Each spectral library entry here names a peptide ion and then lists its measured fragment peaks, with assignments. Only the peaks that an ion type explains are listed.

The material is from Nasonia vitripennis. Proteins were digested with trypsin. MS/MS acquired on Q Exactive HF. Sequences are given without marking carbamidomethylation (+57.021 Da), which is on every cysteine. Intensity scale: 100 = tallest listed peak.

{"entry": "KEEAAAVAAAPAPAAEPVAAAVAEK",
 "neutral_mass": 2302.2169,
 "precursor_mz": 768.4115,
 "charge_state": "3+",
 "peakList": [[169.0970, 34, "AP internal"], [240.1330, 25, "b2-H2O"], [341.1804, 6, "b7-H2O++"], [369.1775, 33, "b3-H2O"], [385.7043, 19, "b8++"], [421.2222, 14, "b9++"], [428.2506, 5, "y9++"], [446.2610, 6, "y4"], [537.2650, 5, "PAPAAE internal"], [600.2982, 15, "b6"], [612.3351, 49, "y13++"], [659.3773, 26, "y7"], [699.3663, 21, "b7"], [770.4085, 26, "b8"], [841.4476, 39, "b9"], [855.4929, 100, "y9"], [912.4781, 80, "b10"], [984.5316, 21, "y10"], [1080.5686, 34, "b12"], [1126.6102, 12, "y12"], [1223.6659, 58, "y13"]]}
Chance of being right: 0.99